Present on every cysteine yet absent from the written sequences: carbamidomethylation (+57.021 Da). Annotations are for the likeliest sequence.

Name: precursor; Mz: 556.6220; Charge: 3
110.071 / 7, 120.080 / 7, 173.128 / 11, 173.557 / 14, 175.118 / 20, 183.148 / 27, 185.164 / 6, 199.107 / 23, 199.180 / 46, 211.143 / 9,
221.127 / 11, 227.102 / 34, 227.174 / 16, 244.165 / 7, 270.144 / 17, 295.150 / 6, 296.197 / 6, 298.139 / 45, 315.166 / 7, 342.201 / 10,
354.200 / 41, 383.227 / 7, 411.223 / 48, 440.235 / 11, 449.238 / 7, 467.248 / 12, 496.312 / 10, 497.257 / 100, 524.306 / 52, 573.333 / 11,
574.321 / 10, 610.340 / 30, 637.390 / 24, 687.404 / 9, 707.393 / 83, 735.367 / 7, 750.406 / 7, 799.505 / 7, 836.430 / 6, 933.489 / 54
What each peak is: 497.257 y5, 707.393 y7, 933.489 y9, 524.306 b5-H3PO4, 411.223 b4-H3PO4, 199.180 a2, 354.200 y7^2, 227.102 internal-PE, 610.340 y6, 183.148 internal-IP-CO, 637.390 b6-H3PO4, 199.107 internal-PE-CO, 175.118 y1, 227.174 b2, 467.248 y9^2, 440.235 y4, 342.201 b3, 211.143 internal-IP, 735.367 b6, 110.071 immonium H, 295.150 y2-NH3, 836.430 y8
Shortlist:
  LIDS(ph)IIPEPLGGAHR | 99%
Modifications: phosphorylation on S4
Formula: C71H119N20O24P
Mass error: -0.1 ppm
Share of listed intensity explained: 77%
Bond coverage: 9 of 14
Residues whose order the peaks leave open: S4-I6, G12-H14

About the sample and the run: Species in the dataset: Escherichia coli and Homo sapiens.